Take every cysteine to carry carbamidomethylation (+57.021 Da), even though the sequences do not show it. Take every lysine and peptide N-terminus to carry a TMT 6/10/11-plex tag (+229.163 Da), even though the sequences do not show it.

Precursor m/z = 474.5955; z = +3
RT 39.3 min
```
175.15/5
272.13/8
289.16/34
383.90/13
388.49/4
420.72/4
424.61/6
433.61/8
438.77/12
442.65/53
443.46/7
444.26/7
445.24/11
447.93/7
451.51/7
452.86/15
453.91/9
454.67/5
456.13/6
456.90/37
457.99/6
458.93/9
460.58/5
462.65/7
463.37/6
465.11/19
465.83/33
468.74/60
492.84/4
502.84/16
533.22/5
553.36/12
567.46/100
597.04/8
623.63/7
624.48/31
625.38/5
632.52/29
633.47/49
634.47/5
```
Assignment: TSKNDENR [0.80]
Measured neutral mass: 1420.765 Da
Assignments:
mz,ion
175.15,y1
272.13,y2-NH3
289.16,y2
445.24,b4++
468.74,p-H2O+++
502.84,y6++ or b5++
533.22,y4
567.46,b6++
624.48,b7++

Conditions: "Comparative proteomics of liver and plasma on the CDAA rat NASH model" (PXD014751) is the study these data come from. This one is from Rattus norvegicus. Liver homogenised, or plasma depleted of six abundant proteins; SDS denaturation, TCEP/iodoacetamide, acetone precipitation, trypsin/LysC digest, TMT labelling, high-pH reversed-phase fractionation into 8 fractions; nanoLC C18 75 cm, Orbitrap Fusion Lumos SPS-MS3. Recorded for this sample: strain: Han Wistar (RjHan:WI); time: 12 weeks on diet; diet: CDAA and CSAA animals mixed in one TMT plex. Proteolysis: trypsin. The peptide ions were fragmented by CID; the mass spectrometer was Orbitrap Fusion Lumos. Fragment tolerance: 0.5 m/z.